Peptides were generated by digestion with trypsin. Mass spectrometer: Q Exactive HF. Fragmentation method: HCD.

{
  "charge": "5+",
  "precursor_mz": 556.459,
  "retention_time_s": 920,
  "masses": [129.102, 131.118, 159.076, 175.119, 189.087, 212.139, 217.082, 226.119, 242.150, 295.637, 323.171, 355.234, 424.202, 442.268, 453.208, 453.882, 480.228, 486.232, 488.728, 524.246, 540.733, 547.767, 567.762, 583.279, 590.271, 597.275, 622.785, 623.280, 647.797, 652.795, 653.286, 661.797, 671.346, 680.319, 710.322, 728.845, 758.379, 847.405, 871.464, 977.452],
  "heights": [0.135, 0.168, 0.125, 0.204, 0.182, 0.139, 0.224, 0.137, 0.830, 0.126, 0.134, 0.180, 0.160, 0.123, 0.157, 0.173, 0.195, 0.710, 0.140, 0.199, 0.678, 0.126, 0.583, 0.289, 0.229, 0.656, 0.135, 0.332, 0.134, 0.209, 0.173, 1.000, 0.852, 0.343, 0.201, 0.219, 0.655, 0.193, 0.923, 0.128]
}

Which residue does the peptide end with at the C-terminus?
R (arginine).

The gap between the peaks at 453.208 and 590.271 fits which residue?
The spacing comes out at 137.063. That corresponds to histidine (H), residue mass 137.059.

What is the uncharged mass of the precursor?
Subtract 1.00728 from the m/z and multiply the result by 5: 2777.259 Da.

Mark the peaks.
SA internal (159.076), y1 (175.119), a2 (189.087), b2 (217.082), PQ internal (226.119), y4^2+ (295.637), PPQ internal (323.171), y7^2+ (424.202), y3 (453.208), y12^3+ (453.882), y13^3+ (486.232), y8^2+ (488.728), y9^2+ (524.246), b9^2+ (540.733), y10^2+ (567.762), y4 (590.271), b10^2+ (597.275), y11-H2O^2+ (622.785), y11-NH3^2+ (623.280), b11-H2O^2+ (652.795), b11-NH3^2+ (653.286), b11^2+ (661.797), y12^2+ (680.319), b12^2+ (710.322), y13^2+ (728.845), y7 (847.405)

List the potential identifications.
SEEKPHEENLEPPQSAESGLHYDR, 99%
Apparently also in the isolation window: LQLSPSPSQR (2+, m/z 556.81): b2 (242.150), b3 (355.234), b4 (442.268), y6 (671.346), y7 (758.379), y8 (871.464)